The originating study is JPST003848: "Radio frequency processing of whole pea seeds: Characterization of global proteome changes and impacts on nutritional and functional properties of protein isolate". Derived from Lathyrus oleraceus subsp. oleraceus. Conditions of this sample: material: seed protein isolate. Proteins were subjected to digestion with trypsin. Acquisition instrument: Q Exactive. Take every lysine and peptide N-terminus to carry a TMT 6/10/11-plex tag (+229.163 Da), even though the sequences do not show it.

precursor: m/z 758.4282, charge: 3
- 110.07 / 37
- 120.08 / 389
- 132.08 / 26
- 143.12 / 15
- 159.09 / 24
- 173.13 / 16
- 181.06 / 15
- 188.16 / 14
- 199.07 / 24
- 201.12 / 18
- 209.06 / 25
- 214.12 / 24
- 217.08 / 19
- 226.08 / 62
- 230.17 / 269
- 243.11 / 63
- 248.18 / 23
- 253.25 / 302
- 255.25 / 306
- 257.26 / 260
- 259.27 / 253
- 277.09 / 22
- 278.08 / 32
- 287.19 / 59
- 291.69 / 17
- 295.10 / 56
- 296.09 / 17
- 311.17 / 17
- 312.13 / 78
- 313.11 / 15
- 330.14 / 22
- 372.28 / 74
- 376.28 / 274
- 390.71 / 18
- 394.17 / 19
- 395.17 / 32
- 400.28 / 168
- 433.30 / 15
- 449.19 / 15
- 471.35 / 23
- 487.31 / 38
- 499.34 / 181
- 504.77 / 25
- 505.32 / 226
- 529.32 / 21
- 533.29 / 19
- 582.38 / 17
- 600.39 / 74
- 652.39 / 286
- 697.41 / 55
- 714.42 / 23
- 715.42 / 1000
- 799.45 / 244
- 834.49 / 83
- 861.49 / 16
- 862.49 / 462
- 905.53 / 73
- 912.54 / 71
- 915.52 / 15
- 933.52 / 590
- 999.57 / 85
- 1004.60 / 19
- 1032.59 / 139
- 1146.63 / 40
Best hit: GIVTDFAVNQSLFFEK (high, 99%)
Modifications: only the fixed ones | Chemical formula: C101[13C]8H167N21[15N]2O29 | Intensity explained: 75% | Backbone bonds with an ion: 15 of 15 | Source protein: Peroxidase (KIW84_065152, A0A9D4WDI6) | Order taken from the database: none
Fragment annotation: 120.08: imm(F), 173.13: int VT-CO, 199.07: int TD-H2O, 201.12: int VT, 214.12: int VN, 217.08: int TD, 230.17: intact tag, 243.11: int NQ, 287.19: b1, 312.13: int NQS-H2O, 330.14: int NQS, 372.28: a2, 376.28: y1, 400.28: b2, 471.35: a3, 487.31: y2-H2O, 499.34: b3, 505.32: y2, 582.38: b4-H2O, 600.39: b4, 652.39: y3, 697.41: b5-H2O, 715.42: b5, 799.45: y4, 834.49: a6, 862.49: b6, 905.53: a7, 912.54: y5, 915.52: b7-H2O, 933.52: b7, 999.57: y6, 1004.60: a8, 1032.59: b8, 1146.63: b9